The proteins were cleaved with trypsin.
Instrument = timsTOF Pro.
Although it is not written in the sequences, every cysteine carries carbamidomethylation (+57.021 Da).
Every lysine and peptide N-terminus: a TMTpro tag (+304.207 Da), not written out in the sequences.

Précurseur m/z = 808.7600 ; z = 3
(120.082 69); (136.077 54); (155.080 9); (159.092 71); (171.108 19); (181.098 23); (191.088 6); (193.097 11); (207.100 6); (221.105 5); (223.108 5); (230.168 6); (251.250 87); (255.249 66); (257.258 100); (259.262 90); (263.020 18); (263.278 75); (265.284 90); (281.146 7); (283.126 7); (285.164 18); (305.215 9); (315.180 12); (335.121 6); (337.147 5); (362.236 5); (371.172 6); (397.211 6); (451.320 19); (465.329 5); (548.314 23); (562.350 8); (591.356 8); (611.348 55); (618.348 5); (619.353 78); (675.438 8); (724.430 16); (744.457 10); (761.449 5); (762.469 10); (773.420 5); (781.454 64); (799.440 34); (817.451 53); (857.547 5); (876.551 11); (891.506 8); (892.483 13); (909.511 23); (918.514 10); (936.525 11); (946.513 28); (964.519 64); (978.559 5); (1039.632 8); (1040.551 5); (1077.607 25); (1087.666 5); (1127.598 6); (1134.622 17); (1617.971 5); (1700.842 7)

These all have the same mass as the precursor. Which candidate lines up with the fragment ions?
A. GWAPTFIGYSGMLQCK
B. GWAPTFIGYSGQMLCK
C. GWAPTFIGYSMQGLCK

The answer is C, GWAPTFIGYSMQGLCK. b and y ions that find a matching peak: 11 for A, 13 for B and 15 for C.

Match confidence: very strong, 99%
Ion assignments:
mz,ion
451.320,y1
611.348,y2
724.430,y3
781.454,y4
909.511,y5
1040.551,y6
1127.598,y7
362.236,b1
548.314,b2
619.353,b3
817.451,b5
964.519,b6
1077.607,b7
1134.622,b8
1700.842,b13
892.483,y5-NH3
799.440,b5-H2O
946.513,b6-H2O
591.356,a3
936.525,a6
120.082,immonium F
136.077,immonium Y
159.092,immonium W
305.215,cleaved tag